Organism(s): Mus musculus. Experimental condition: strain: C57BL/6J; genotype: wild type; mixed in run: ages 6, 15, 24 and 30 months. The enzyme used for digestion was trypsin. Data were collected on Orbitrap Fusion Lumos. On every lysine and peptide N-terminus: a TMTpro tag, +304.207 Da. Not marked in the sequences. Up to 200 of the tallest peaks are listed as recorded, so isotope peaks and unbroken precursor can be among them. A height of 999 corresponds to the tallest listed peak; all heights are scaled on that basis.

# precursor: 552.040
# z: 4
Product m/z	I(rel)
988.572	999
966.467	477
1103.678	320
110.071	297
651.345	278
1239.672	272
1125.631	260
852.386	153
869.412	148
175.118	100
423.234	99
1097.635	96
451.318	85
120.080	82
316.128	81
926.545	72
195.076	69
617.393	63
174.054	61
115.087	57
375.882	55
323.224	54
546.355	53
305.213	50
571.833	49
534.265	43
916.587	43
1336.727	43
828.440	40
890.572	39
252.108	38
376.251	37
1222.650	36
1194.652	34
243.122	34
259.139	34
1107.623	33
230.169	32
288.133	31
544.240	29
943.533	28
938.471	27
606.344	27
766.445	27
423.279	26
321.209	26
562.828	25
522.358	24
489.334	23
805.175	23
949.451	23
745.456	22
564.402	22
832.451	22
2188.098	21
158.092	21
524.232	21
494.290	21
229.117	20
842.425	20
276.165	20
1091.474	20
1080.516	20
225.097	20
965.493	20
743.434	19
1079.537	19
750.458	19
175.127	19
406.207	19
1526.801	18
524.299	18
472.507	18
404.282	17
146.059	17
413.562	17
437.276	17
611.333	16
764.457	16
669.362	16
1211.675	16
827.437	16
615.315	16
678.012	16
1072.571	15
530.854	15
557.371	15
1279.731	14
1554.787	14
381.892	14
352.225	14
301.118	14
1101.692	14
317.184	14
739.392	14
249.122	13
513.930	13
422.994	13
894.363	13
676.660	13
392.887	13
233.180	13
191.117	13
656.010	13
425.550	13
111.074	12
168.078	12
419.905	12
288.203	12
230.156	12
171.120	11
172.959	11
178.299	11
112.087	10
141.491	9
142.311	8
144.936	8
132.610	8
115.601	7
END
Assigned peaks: 175.118 y1, 276.165 y2, 423.234 y3, 651.345 y5, 869.412 y6, 966.467 y7, 1080.516 y8, 352.225 b3²⁺, 437.276 b5²⁺, 988.572 b6, 1125.631 b7, 375.882 b7³⁺, 1239.672 b8, 1336.727 b9, 1554.787 b10, 827.437 b11²⁺, 965.493 b13²⁺, 158.092 y1-NH3, 259.139 y2-NH3, 406.207 y3-NH3, 534.265 y4-H2O, 852.386 y6-NH3, 557.371 b2-NH3, 743.434 b4-NH3, 1107.623 b7-H2O, 1222.650 b8-NH3, 611.333 b8-H2O²⁺, 1097.635 a7, 1211.675 a8, 1526.801 a10, 229.117 int(ID), 249.122 int(FT), 252.108 int(HN), 288.133 int(PW[Dioxidation]-CO), 316.128 int(PW[Dioxidation]), 544.240 int(PW[Dioxidation]VE), 110.071 immonium H, 112.087 immonium R-NH3, 120.080 immonium F, 305.213 tag ion, 111.074 immonium H+i
Best match: RLEGIDHNPW[Dioxidation]VEFTR [probable, 90%]
Modified residues: dioxidation on W10
Elemental formula: C92[13C]7H150N26[15N]2O29
Calculated monoisotopic mass: 2204.1299 Da
Explained intensity: 65%
Protein: Kynurenine--oxoglutarate transaminase 1 (Kyat1, Q8BTY1)
Organism: Mus musculus
Order taken from the database: R1-E3, G4-I5